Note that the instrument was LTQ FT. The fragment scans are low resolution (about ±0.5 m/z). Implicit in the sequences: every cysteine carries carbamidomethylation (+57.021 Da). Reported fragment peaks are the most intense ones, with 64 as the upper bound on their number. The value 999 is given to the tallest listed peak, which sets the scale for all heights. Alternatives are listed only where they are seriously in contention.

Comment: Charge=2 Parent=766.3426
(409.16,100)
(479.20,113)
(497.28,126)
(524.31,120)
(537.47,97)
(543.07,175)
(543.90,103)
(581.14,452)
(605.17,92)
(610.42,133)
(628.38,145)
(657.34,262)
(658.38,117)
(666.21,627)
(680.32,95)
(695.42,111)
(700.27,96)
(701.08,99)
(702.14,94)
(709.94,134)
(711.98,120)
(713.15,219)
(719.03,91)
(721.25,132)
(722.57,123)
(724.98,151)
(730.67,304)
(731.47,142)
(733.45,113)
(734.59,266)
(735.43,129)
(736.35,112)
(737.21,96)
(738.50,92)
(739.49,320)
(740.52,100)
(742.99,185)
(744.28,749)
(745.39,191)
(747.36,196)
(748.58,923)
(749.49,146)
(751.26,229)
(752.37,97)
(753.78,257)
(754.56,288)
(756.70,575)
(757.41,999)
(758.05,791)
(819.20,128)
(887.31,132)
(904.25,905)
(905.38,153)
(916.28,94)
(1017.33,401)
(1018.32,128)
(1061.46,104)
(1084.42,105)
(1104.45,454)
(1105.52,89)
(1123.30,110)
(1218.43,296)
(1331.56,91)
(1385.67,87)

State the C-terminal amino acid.
K (lysine).

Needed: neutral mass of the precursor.
Neutral mass: 1530.671 Da; formula: (m/z − 1.00728) × 2.

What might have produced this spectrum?
#1 ISLNSLCYGDMDK[Oxidation]	99%

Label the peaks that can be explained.
mz,ion
409.16,y3
581.14,y5
744.28,y6
904.25,y7
1017.33,y8
1104.45,y9
1218.43,y10
1331.56,y11
666.21,y11++
709.94,y12++
628.38,b6
497.28,b5-H2O
757.41,prec-H2O++
745.39,y6 M+1
905.38,y7 M+1
1018.32,y8 M+1
1105.52,y9 M+1

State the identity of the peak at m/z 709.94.
That's y12++ at m/z 709.94, in other words the last 12 residues (SLNSLCYGDMDK), charge 2+.

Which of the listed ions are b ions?
b6.